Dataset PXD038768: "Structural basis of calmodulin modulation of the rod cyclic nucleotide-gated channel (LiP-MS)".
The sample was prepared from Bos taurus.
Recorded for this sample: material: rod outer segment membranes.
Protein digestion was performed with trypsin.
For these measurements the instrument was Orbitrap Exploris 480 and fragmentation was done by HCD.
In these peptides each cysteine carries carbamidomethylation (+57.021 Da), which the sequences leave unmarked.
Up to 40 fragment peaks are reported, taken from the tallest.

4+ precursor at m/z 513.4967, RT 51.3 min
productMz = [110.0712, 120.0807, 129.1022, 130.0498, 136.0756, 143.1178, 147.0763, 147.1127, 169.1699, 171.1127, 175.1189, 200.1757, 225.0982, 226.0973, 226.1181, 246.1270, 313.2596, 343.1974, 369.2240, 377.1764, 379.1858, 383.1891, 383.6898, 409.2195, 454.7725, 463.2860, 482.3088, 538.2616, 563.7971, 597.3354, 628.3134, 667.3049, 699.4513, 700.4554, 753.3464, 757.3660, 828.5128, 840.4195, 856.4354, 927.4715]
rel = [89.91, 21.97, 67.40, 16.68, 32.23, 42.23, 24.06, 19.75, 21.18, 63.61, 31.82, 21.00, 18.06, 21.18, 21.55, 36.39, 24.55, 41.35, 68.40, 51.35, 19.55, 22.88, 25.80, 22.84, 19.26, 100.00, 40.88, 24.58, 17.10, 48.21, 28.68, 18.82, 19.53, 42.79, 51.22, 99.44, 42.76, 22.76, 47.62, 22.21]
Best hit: HSLAEEEESAKAEADAHVK
Confidence: highly likely, 90%
Formula: C85H135N25O34; Error: -1.3 ppm; Share of listed intensity explained: 29%; Cleavages seen: 8 of 18; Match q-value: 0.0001; Source protein: Microtubule associated protein 1B (MAP1B, A0A3Q1MTY6); Position in protein: 966-984; Species: Bos taurus; Precursor neutral mass: 2049.958 Da; Residues the ladder does not order: H1-S2, L3-A4, S9-K11, A12-V18
Peak identities: 147.11: y1 | 840.42: y8 | 563.80: y11^2 | 628.31: y12^2 | 757.37: y14^2 | 225.10: b2 | 409.22: b4 | 538.26: b5 | 667.30: b6 | 129.10: y1-18 | 110.07: Imm-H